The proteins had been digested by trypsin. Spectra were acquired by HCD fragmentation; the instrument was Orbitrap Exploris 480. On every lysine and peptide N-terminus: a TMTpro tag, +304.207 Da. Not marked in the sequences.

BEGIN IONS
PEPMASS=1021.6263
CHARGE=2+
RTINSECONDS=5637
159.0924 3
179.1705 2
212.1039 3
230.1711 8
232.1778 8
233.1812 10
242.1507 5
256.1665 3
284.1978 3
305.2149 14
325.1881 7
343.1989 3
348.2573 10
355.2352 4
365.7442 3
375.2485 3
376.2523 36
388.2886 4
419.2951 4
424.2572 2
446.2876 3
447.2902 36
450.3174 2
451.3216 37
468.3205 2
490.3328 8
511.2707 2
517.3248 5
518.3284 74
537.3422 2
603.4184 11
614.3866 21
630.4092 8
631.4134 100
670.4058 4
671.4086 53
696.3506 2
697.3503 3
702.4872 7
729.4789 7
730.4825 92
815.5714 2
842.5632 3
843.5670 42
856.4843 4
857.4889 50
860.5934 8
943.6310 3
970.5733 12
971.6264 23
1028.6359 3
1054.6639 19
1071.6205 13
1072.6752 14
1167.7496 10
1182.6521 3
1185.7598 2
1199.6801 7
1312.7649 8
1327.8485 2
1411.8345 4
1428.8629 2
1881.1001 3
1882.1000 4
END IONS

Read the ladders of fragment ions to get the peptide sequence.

Taking the precursor at m/z 1021.6263 with its charge of 2+, we get a neutral mass of 2041.238 Da.

We read the y series from the C-terminus, starting from water plus a proton (19.018):
y1 451.3216: +432.3038 = K(+304.21)
y2 614.3866: +163.0650 = Y
y3 671.4086: +57.0220 = G
y4 857.4889: +186.0803 = W
y5 970.5733: +113.0844 = L/I
y6 1071.6205: +101.0472 = T
y7 1199.6801: +128.0596 = Q
y8 1312.7649: +113.0848 = L/I
y9 1411.8345: +99.0696 = V
The whole peptide (MH+) lies 630.41 above the last y ion, matching residues not identified by this step

The b ions, taken from the N-terminus, build up from a proton (1.007):
b1 376.2523: +375.2450 = A with the terminal +304.21
b2 447.2902: +71.0379 = A
b3 518.3284: +71.0382 = A
b4 631.4134: +113.0850 = L/I
b5 730.4825: +99.0691 = V
b6 843.5670: +113.0845 = L/I
b7 971.6264: +128.0594 = Q
b8 1072.6752: +101.0488 = T
b9 1185.7598: +113.0846 = L/I
b11 1428.8629: +243.1031 = perhaps D + Q, or E + N, or G + W (order unknown)
Subtracting water and the last b ion from MH+: 595.37 = perhaps K(+304.21) + Y (order unknown)

AAALVLQTIWGYK matches; calculated mass 2041.222 Da. Note that the steps do not separate L from I.

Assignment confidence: secure
Peak labels:
y1 451.3216
y2 614.3866
y3 671.4086
y4 857.4889
y5 970.5733
y6 1071.6205
y7 1199.6801
y8 1312.7649
y9 1411.8345
b1 376.2523
b2 447.2902
b3 518.3284
b4 631.4134
b5 730.4825
b6 843.5670
b7 971.6264
b8 1072.6752
b9 1185.7598
b11 1428.8629
y7-17 1182.6521
b8-18 1054.6639
b9-18 1167.7496
a1 348.2573
a2 419.2951
a3 490.3328
a4 603.4184
a5 702.4872
a6 815.5714
a7 943.6310
internal-LQ 242.1507
internal-AAL 256.1665
internal-ALV 284.1978
internal-LQT-18 325.1881
internal-LQT 343.1989
internal-AALV 355.2352
imm(W) 159.0924
whole tag 305.2149